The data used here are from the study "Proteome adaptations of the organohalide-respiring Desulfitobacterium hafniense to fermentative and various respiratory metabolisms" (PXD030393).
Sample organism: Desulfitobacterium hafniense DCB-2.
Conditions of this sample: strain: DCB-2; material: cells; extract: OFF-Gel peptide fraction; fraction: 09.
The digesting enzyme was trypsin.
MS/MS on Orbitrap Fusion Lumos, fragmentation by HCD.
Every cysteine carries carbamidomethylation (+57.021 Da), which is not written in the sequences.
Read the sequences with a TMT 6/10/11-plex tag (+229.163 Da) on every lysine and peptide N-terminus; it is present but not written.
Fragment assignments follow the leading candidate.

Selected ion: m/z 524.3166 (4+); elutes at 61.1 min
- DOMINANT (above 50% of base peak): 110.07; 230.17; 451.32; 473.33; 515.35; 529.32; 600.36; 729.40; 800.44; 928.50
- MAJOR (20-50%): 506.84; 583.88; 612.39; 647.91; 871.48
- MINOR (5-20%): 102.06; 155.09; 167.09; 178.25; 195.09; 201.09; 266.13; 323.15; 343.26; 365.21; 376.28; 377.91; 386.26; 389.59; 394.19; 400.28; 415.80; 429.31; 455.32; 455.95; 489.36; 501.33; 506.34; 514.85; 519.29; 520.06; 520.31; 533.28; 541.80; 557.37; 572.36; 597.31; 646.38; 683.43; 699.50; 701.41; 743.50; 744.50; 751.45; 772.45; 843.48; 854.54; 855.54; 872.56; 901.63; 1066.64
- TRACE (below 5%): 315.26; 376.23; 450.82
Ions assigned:
  729.40 b5
  473.33 y2
  515.35 y5^2+
  110.07 immonium H
  928.50 b8
  451.32 y4^2+
  600.36 b4
  529.32 b3
  800.44 b6
  230.17 tag ion
  612.39 y7^2+
  871.48 b7
  583.88 y6^2+
  506.84 y5-NH3^2+
  647.91 y8^2+
  701.41 a5
  389.59 y6^3+
  415.80 y3^2+
  376.28 y1
  195.09 internal GH
  683.43 y9^2+
  167.09 internal GH-CO
  102.06 immonium E
  266.13 internal HQ
  343.26 b1
  501.33 a3
  400.28 b2
  557.37 internal QAK
  772.45 a6
  429.31 internal AK
  572.36 a4
  533.28 b9^2+
  597.31 b10^2+
  901.63 y4
  201.09 internal EA
  520.31 prec-NH3^4+ 13C
  455.95 y9^3+
  520.06 prec-NH3^4+
  323.15 internal GHQ
  843.48 a7
  394.19 internal AGHQ
  455.32 y2-H2O
  315.26 a1
Putative peptide: LGEAEAAGHQAKPK (high, 99%)
Modified residues: only the fixed ones
Calculated mass: 2093.2202 Da
Error: +8.2 ppm
Explained intensity: 89%
Bond coverage: 13 of 13
Protein match: ABC transporter related (Dhaf_3220, B8G1I7)
Neutral mass: 2093.237 Da
Stretches of unproven order: none